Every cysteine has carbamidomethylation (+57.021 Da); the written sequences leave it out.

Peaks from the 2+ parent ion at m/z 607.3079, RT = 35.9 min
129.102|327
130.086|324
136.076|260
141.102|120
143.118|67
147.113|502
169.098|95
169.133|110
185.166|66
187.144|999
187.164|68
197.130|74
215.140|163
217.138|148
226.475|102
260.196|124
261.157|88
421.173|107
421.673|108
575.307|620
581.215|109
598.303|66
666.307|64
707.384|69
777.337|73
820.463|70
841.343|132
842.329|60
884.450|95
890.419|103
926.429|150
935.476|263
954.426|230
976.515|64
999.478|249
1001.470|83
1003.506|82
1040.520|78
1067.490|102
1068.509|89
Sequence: TLDNDIM[+15.9949]LIK with a sodium ion in place of a proton (+21.982 Da) (unlocalised)
Est. probability: 90%
Neutral mass: 1212.601 Da
Peaks accounted for:
129.102: y1-H2O
130.086: y1-NH3
147.113: y1
187.144: a2
197.130: b2-H2O
215.140: b2
260.196: y2
575.307: prec-CH4SO(2+)
581.215: b5
598.303: prec-H2O(2+)
777.337: b7-CH4SO
841.343: b7
884.450: y7
890.419: b8-CH4SO
926.429: a8
935.476: y8-CH4SO
954.426: b8
999.478: y8
1003.506: b9-CH4SO
1067.490: b9

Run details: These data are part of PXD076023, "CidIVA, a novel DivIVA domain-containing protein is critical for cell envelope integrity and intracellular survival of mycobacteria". Sample conditions: organism: Mycobacterium smegmatis; material: cell lysate immunoprecipitate; treatment: anti-FLAG pull-down; time: 12 h growth. Proteolysis was carried out with trypsin. The instrument in this experiment was orbitrap; ions were fragmented by HCD.